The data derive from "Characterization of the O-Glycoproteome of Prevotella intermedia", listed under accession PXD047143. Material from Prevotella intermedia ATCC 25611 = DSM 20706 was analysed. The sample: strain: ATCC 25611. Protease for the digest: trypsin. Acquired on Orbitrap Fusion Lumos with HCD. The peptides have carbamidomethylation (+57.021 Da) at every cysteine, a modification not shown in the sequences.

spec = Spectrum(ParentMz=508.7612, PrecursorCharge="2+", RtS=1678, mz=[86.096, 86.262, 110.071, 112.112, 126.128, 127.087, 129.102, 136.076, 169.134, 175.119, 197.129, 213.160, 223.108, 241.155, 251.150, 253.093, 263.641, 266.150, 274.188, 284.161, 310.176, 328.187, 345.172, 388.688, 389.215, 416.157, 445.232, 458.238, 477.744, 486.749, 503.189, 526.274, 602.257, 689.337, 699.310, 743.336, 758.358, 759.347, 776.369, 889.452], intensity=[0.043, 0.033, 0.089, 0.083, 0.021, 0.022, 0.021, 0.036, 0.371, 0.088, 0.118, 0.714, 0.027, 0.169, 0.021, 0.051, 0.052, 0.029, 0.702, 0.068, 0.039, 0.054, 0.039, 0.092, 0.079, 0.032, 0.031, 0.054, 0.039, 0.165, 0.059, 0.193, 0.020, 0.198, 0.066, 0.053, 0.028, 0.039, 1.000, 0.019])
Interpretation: (+26)-TLSYHDVR
Estimated probability: 80%
Close rivals: none in contention
Identified fragments:
86.096  imm(L/I)
110.071  imm(H)
136.076  imm(Y)
175.119  y1
213.160  a2
241.155  b2
253.093  internal HD
263.641  y4^2
274.188  y2
310.176  b3-H2O
328.187  b3
345.172  y5^2
388.688  y6^2
389.215  y3
416.157  internal YHD
445.232  y7^2
503.189  internal SYHD
526.274  y4
689.337  y5
743.336  b6
758.358  y6-H2O
759.347  y6-NH3
776.369  y6
889.452  y7